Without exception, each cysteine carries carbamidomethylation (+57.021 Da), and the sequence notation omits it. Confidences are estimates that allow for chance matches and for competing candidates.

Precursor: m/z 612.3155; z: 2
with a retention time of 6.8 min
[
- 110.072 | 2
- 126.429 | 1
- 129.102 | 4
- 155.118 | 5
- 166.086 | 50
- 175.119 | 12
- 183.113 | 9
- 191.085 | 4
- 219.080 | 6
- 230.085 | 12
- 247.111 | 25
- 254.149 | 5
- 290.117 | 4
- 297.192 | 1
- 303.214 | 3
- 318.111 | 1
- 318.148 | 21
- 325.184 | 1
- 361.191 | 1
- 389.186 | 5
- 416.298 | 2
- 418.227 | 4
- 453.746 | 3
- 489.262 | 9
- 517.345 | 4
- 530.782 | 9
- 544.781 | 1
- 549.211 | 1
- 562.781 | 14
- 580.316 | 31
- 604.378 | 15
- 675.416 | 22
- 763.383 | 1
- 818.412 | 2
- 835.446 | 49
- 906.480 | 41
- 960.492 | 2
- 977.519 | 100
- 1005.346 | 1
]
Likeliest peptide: VM[+15.9949]AACASTLKR
Reliability: secure
Also possible: none in contention
PTMs: oxidation on M2
Calculated mass: 1222.6162 Da
Mass error: +0.2 ppm
Bonds covered: 10 of 10
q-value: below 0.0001
Protein: aldehyde dehydrogenase (NAD(+)) (SMACR_07270, A0A8S8ZUA3)
Position in protein: 236-246
Taxon: Sordaria macrospora
Observed mass: 1222.616 Da
Residues the ladder does not order: none
Fragment ions: 175.119 [y1+], 303.214 [y2+], 416.298 [y3+], 517.345 [y4+], 604.378 [y5+], 675.416 [y6+], 835.446 [y7+], 418.227 [y7++], 906.480 [y8+], 453.746 [y8++], 977.519 [y9+], 489.262 [y9++], 562.781 [y10++], 247.111 [b2+], 318.148 [b3+], 389.186 [b4+], 549.211 [b5+], 818.412 [y7-NH3+], 960.492 [y9-NH3+], 530.782 [y10-CH4SO++], 183.113 [b2-CH4SO+], 254.149 [b3-CH4SO+], 325.184 [b4-CH4SO+], 361.191 [a4+], 580.316 [p-CH4SO++], 191.085 [int. M[+15.9949]A-CO], 219.080 [int. M[+15.9949]A], 290.117 [int. M[+15.9949]AA]

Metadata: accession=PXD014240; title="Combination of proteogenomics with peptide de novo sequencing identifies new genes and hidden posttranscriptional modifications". Sampled organism(s): Sordaria macrospora. Sample details: strain: R19027 (wild type); genotype: wild type; genome: PRJNA391581; material: mycelium; time: 7 days; medium: BMM liquid medium; method: trypsin digestion, pH 8. Proteins were cut into peptides with trypsin.